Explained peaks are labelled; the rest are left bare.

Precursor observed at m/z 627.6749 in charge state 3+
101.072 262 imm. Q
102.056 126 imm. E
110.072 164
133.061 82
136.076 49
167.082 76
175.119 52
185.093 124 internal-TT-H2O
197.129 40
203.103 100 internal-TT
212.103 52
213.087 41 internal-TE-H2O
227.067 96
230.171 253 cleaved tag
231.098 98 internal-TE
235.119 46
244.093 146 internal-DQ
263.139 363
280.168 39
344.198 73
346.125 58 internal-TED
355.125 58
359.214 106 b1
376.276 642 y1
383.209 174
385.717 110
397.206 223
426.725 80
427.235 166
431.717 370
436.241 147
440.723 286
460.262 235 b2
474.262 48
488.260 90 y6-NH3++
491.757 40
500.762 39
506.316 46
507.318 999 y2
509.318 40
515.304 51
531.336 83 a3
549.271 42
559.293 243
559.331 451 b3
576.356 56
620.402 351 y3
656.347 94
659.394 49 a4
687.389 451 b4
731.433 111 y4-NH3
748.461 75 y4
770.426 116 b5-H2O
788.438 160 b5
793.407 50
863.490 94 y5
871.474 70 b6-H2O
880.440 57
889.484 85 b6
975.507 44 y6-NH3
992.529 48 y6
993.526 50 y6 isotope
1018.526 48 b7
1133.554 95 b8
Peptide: (tmt)-ETVQTTEDQLMK(tmt) 0.99
PTMs: a TMT 6/10/11-plex tag on the N-terminus and a TMT 6/10/11-plex tag on K12
Calculated monoisotopic mass: 1879.9967 Da
Source protein: Vinculin (VCL, A0A669ED67)
Organism: Oreochromis niloticus
Precursor neutral mass: 1880.003 Da
Order taken from the database: none

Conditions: Species: Oreochromis niloticus niloticus. Experimental condition: fraction: 5. The proteins underwent trypsin digestion. MS instrument: Q Exactive | fragmentation: HCD.